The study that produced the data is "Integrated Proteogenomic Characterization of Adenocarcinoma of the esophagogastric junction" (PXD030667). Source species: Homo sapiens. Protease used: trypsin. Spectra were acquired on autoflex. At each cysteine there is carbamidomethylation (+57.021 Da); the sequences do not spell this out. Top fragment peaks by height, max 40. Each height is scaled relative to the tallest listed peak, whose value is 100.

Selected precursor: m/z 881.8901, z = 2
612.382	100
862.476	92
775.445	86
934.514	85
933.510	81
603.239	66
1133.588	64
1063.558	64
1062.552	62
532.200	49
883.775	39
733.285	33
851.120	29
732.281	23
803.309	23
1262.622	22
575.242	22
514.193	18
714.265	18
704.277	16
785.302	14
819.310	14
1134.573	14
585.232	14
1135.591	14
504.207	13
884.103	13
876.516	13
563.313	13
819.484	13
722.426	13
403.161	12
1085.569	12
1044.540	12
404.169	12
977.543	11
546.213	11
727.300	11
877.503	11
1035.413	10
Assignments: 612.382: y5; 775.445: y6 +Y; 862.476: y7 +S; 933.510: y8 +A; 1062.552: y9 +E; 1133.588: y10 +A; 1262.622: y11 +E; 1044.540: y9-H2O; 403.161: b4-H3PO4; 532.200: b5-H3PO4; 603.239: b6-H3PO4; 732.281: b7-H3PO4; 803.309: b8-H3PO4; 934.514: y8 M+1; 1063.558: y9 M+1
Rank 1: GS[+79.9663]FEEAEASYPILNR
Reliability: 0.99
Chemical formula: C74H112N19O29P
Calculated mass: 1761.7611 Da
Precursor mass error: +2.6 ppm
Bonds covered: 7 of 14
Protein: Supervillin (SVIL, O95425)
Specificity: one end was not made by the enzyme